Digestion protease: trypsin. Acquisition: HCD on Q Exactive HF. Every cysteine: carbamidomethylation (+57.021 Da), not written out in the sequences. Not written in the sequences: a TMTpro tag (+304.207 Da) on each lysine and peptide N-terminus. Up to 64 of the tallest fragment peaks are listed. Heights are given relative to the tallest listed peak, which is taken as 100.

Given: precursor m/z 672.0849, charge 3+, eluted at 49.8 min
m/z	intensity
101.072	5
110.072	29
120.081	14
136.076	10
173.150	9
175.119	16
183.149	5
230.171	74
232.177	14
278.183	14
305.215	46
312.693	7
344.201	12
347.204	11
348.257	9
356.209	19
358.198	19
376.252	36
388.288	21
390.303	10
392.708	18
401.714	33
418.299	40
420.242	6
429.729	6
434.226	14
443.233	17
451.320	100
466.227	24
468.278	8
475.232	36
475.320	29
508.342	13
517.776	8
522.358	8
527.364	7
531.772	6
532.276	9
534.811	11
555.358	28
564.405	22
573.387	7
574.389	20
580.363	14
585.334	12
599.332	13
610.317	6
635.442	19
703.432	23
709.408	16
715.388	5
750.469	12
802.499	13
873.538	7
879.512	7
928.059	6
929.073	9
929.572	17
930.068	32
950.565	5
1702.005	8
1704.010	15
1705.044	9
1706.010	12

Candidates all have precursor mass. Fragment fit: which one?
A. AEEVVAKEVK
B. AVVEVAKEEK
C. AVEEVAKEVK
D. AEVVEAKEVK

Answer: B

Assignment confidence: 99%
Ion assignments: 305.22 is whole tag, 348.26 is a1, 376.25 is b1, 451.32 is y1, 475.32 is b2, 574.39 is b3, 580.36 is y2, 703.43 is b4, 709.41 is y3, 802.50 is b5, 873.54 is b6